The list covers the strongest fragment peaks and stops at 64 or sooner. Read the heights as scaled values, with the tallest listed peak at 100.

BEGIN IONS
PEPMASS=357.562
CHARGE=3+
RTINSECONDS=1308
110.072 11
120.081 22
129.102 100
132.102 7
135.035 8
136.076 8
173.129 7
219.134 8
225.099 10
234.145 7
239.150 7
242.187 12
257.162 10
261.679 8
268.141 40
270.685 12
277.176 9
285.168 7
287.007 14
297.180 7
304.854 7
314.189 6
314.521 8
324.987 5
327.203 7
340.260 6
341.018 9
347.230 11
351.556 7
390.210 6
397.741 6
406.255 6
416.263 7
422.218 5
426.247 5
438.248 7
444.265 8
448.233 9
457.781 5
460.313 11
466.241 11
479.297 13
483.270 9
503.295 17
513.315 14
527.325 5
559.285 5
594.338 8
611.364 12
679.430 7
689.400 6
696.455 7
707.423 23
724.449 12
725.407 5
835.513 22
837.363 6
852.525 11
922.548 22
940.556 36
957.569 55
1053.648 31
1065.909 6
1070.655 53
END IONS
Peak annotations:
ion	m/z
y1	132.102
y2	219.134
b2-NH3	268.141
b2	285.168
b5-H2O^2+	297.180
int(PTK)	327.203
y3	347.230
precursor-H2O^3+	351.556
y4	460.313
b4-NH3	466.241
b4	483.270
b5-NH3	594.338
b5	611.364
a6	696.455
b6-NH3	707.423
b6	724.449
b7-NH3	835.513
b8-NH3	922.548
Proposed peptide: QRPTKLKSL
Confidence: 0.99
Formula: C47H87N15O13
Matched intensity: 27%
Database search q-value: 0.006
Species: Homo sapiens

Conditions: The biological material was derived from Homo sapiens. Experimental condition: material: primary tumor tissue (colon); clinical group: colorectal adenocarcinoma; extract: HLA class I peptides (W6/32 immunoprecipitation). Note that the peptides were measured with no protease digestion. Tandem mass spectra were obtained on Orbitrap Ascend.